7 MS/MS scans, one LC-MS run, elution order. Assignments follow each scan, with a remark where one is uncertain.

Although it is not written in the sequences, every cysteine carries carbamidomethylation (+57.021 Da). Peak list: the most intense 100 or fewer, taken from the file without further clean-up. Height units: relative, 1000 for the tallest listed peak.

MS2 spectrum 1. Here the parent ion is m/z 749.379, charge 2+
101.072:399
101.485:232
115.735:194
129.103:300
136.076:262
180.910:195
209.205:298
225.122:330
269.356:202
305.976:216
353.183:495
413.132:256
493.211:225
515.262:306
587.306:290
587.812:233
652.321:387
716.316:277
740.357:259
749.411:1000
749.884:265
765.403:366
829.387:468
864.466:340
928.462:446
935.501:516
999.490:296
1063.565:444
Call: ELQQAVLHM(ox)EQR (40%) / other (60%)
Interpreted peaks: imm. Q (101.072) | b2-H2O (225.122) | b3-H2O (353.183) | b6-NH3 (652.321) | y5 (716.316) | p-H2O 2+ (740.357) | b7-NH3 (765.403) | y6 (829.387) | y7-CH4SO (864.466) | y7 (928.462) | y8-CH4SO (935.501) | y8 (999.490) | y9-CH4SO (1063.565)

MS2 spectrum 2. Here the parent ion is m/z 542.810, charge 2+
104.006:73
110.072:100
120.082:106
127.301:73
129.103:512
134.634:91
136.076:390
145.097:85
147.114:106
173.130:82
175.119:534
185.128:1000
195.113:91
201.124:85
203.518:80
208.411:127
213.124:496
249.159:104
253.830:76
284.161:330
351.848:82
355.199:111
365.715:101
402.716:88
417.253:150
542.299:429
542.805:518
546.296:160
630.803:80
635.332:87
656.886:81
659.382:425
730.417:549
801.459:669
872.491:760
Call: (ac)-GLAAALENKR (75%) / other (25%)
Interpreted peaks: y1 (175.119) | a2 (185.128) | b2-H2O (195.113) | b2 (213.124) | b3 (284.161) | b4 (355.199) | y6 2+ (365.715) | y3 (417.253) | y4 (546.296) | y5 (659.382) | y6 (730.417) | y7 (801.459) | y8 (872.491)

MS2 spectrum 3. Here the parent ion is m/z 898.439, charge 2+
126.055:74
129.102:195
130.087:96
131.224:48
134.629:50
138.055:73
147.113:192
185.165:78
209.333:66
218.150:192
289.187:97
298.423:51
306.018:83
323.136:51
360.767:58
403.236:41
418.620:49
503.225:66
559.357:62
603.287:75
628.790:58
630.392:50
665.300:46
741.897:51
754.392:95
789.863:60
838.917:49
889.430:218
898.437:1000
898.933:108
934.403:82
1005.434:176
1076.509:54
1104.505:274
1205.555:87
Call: (+26)-M(ox)DENRFVAVTSTNAAK (85%) / other (15%)
Explained intensity: 76%
From protein: Dihydropyrimidinase (DPYS, Q14117)
Position in protein: 369-384
Interpreted peaks: y1-H2O (129.102) | y1-NH3 (130.087) | y1 (147.113) | y2 (218.150) | y3 (289.187) | y4 (403.236) | b8 2+ (503.225) | b10 2+ (603.287) | y14 2+ (754.392) | b14 2+ (789.863) | p-H2O 2+ (889.430) | p 2+ (898.437) | p 2+ 13C (898.933) | b7 (934.403) | b8 (1005.434) | a9 (1076.509) | b9 (1104.505) | b10 (1205.555)

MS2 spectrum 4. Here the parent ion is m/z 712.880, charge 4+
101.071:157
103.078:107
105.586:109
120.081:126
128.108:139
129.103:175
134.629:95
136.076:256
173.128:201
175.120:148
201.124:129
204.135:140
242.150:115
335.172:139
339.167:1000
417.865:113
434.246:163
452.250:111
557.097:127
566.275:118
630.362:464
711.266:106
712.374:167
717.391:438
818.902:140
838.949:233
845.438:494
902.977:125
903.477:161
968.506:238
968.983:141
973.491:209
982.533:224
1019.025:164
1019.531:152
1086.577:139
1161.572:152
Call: VTDRNITLSLVAN(deam)PSHLEAADPVVMGK (75%) / other (25%)
Interpreted peaks: y1-H2O (129.103) | a2 (173.128) | b2 (201.124) | y2 (204.135) | y3 (335.172) | y4 (434.246) | y6 (630.362) | y21 3+ (717.391) | y16 2+ (818.902) | y19 2+ (968.506) | b9-H2O (982.533)

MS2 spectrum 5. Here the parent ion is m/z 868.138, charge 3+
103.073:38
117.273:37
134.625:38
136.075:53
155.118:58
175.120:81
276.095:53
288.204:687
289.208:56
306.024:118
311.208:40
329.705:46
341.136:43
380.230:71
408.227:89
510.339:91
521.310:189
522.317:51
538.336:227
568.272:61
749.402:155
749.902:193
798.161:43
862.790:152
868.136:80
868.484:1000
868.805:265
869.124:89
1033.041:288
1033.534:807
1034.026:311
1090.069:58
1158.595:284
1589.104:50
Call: (+26)-KGVNLPGAQVDLPGLSEQDVRDLR (40%) / other (60%)
Interpreted peaks: b1 (155.118) | y1 (175.120) | y2 (288.204) | y2 13C (289.208) | b3 (311.208) | y5 2+ (329.705) | b4-NH3 (408.227) | a5 (510.339) | b5-NH3 (521.310) | b5-NH3 13C (522.317) | b5 (538.336) | internal PGAQVD (568.272) | y13 2+ (749.402) | y13 2+ 13C (749.902) | p 3+ (868.136) | y19 2+ (1033.041)

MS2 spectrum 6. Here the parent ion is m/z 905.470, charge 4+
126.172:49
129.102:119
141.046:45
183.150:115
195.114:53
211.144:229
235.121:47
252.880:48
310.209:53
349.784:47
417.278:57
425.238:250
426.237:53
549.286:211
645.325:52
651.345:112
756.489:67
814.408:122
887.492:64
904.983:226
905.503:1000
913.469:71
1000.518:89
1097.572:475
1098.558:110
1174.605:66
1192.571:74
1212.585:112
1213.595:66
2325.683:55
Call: none found

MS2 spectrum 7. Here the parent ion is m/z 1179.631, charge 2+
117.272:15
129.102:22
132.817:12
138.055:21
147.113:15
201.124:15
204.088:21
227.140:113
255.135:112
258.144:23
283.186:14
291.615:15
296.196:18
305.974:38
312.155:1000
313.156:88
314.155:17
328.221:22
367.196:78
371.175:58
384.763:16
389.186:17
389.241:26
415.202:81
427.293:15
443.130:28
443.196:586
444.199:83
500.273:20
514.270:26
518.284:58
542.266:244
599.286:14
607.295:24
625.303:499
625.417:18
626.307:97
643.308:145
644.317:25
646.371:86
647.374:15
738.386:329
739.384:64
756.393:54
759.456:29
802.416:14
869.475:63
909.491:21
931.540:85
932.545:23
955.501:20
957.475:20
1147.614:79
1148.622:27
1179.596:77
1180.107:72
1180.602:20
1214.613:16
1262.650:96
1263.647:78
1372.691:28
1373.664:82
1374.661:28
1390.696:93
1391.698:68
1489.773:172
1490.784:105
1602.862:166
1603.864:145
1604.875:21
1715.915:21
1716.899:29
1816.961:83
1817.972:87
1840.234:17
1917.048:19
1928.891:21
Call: (+26)-DLGMVTILVQDTDTALKELEK (90%)
Explained intensity: 88%
From protein: Bifunctional epoxide hydrolase 2 (EPHX2, P34913)
Position in protein: 195-215
Interpreted peaks: y1-H2O (129.102) | y1 (147.113) | internal VT (201.124) | a2 (227.140) | b2 (255.135) | y2-H2O (258.144) | b3 (312.155) | b3 13C (313.156) | internal TIL (328.221) | internal GMVT (389.186) | y3 (389.241) | a4 (415.202) | internal VTIL (427.293) | b4 (443.196) | b4 13C (444.199) | y4-H2O (500.273) | a5 (514.270) | y4 (518.284) | b5 (542.266) | b6-H2O (625.303) | b6-H2O 13C (626.307) | b6 (643.308) | b6 13C (644.317) | y5 (646.371) | y5 13C (647.374) | b7-H2O (738.386) | b7-H2O 13C (739.384) | b7 (756.393) | y6 (759.456) | b8 (869.475) | y8 (931.540) | y8 13C (932.545) | y10 (1147.614) | y10 13C (1148.622) | y11 (1262.650) | y11 13C (1263.647) | y12-H2O (1372.691) | y12-NH3 (1373.664) | y12-NH3 13C (1374.661) | y12 (1390.696) | y12 13C (1391.698) | y13 (1489.773) | y13 13C (1490.784) | y14 (1602.862) | y14 13C (1603.864) | y14 13C2 (1604.875) | y15 (1715.915) | y16 (1816.961) | y16 13C (1817.972)

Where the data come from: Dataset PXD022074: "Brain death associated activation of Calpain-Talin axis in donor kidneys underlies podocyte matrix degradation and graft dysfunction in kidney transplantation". The sample was prepared from Homo sapiens. Sample details: run type: fraction series; material: kidney cortex biopsy, pooled; fraction: gel slice 12. Cleavage enzyme: trypsin. MS instrument: Q Exactive HF.